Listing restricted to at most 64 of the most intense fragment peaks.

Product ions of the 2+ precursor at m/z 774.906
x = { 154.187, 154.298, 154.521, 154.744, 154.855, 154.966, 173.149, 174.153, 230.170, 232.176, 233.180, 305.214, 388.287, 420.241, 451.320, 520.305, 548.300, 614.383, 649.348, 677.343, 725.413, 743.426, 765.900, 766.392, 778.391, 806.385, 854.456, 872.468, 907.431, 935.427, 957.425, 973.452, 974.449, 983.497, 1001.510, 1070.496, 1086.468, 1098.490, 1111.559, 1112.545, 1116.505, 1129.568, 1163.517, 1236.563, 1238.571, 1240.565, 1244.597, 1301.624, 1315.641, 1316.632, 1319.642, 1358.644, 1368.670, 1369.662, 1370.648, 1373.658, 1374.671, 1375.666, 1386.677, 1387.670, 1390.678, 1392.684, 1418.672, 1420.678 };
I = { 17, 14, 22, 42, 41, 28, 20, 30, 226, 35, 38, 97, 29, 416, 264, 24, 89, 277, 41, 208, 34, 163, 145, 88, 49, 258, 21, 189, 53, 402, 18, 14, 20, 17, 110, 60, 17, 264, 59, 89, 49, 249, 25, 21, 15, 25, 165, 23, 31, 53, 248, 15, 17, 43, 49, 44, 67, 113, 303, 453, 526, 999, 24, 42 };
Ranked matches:
1. [+304.2071]-DQEEEYK[+304.2071] (very high)
Modifications: a TMTpro tag on the N-terminus and a TMTpro tag on K7; Molecular formula: C55[13C]14H107N11[15N]4O24; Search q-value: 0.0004; Observed mass: 1547.797 Da; Order not fixed by the main ion series: none
Ion assignments: b1 = 420.241; b5 = 935.427; y2 = 614.383; y1 = 451.320; b6 = 1098.490; b4 = 806.385; y6 = 1129.568; b3 = 677.343; y4 = 872.468; y3 = 743.426; precursor-H2O(2+) = 765.900; y5 = 1001.510; cleaved tag = 305.214; y6-NH3 = 1112.545; b2 = 548.300; precursor-NH3(2+) = 766.392; a6 = 1070.496; y6-H2O = 1111.559; a5 = 907.431; a4 = 778.391; a3 = 649.348; y3-H2O = 725.413; a2 = 520.305; y4-H2O = 854.456; y5-H2O = 983.497

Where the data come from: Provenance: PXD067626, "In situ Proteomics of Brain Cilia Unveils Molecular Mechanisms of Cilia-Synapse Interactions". Source species: Mus musculus. Sample details: extract: streptavidin-enriched biotinylated proteins; fraction: fraction 1. The protein sample was treated with trypsin for digestion. Tandem mass spectra were obtained by HCD.